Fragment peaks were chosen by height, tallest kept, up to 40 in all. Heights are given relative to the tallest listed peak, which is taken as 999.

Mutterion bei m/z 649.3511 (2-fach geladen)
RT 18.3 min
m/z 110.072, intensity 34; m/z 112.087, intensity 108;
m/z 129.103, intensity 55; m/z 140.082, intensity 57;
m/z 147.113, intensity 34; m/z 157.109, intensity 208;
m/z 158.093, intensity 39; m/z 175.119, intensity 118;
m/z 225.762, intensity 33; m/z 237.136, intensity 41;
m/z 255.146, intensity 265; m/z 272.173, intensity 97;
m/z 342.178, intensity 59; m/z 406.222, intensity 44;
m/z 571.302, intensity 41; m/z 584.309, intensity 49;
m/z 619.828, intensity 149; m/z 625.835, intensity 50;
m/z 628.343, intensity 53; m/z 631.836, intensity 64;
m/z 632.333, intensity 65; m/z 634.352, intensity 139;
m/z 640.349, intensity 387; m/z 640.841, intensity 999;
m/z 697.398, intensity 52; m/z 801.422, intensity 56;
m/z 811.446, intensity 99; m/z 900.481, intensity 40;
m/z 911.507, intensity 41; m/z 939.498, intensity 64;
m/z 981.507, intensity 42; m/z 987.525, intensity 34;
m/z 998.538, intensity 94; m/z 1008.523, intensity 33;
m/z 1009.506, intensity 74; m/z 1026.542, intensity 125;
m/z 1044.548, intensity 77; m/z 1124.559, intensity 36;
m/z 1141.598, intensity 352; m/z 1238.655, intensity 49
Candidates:
  RPGSVSLNQSPR: 99%
PTMs: none; Theoretical neutral mass: 1296.6898 Da; Mass error: -1.7 ppm; Order taken from the database: none
Explained peaks: 112.087 immonium R-NH3, 157.109 y1-H2O+, 158.093 y1-NH3+, 175.119 y1+, 237.136 b2-NH3+, 255.146 y2-NH3+, 272.173 y2+, 342.178 y3-NH3+, 406.222 b8++, 571.302 y11++, 584.309 b6+, 640.349 precursor-H2O++, 640.841 precursor-NH3++, 697.398 b7+, 801.422 y7+, 811.446 b8+, 900.481 y8+, 911.507 a9+, 939.498 b9+, 987.525 y9+, 998.538 a10+, 1008.523 b10-H2O+, 1009.506 b10-NH3+, 1026.542 b10+, 1044.548 y10+, 1124.559 y11-NH3+, 1141.598 y11+

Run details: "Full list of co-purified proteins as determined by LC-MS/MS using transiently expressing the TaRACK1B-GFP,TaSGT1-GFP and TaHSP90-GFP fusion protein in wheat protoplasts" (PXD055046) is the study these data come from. The specimen is from Triticum aestivum. Sample conditions: material: protoplasts; genotype: transient expression of TaSGT1-GFP; treatment: bait TaSGT1-GFP; time: 16 h after transfection; extract: immunoprecipitation eluate. The peptides come from proteins digested with trypsin. Fragmentation was done with HCD.